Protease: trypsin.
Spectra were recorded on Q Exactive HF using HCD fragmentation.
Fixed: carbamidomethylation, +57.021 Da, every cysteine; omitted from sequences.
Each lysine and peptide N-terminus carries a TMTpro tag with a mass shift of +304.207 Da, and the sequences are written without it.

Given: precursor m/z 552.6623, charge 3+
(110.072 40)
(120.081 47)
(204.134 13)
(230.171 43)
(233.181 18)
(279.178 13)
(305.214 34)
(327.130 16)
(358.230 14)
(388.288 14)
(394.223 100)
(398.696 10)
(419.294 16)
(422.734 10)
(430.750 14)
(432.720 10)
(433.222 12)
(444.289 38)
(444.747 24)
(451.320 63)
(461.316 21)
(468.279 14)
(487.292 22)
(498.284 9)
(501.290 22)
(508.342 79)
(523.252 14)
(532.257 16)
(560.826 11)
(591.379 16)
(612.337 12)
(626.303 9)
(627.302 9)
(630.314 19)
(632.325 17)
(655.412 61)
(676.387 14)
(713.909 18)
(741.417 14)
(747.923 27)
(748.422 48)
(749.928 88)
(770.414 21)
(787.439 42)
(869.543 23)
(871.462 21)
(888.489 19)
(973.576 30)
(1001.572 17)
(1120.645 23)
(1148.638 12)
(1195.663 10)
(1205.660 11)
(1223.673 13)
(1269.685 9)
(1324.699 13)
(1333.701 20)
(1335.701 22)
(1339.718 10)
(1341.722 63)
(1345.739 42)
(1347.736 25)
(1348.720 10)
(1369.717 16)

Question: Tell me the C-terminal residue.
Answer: K = lysine.

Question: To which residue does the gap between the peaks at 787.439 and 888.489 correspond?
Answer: A gap of 101.050 fits threonine (T), residue mass 101.048.

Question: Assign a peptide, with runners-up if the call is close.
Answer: RPGGDTIFGK - 99%

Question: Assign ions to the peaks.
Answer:
120.081 → immonium F
305.214 → tag ion
327.130 → PGGD internal
394.223 → b5++
444.747 → b6++
451.320 → y1
461.316 → b1
501.290 → b7++
508.342 → y2
655.412 → y3
770.414 → b5-NH3
787.439 → b5
869.543 → y5
871.462 → b6-NH3
888.489 → b6
973.576 → a7
1001.572 → b7
1120.645 → a8
1148.638 → b8
1195.663 → y9
1205.660 → b9

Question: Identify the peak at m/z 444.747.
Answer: That peak, m/z 444.747, is b6++: the first 6 residues (RPGGDT), charge 2+.

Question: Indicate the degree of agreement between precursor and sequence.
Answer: Calculated m/z 552.6623 implies an error of -0.1 ppm.

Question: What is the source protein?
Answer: Adenosine 5'-monophosphoramidase HINT1 (HINT1, P49773), residues 12 to 21.

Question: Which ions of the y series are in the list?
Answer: y1, y2, y3, y5 and y9.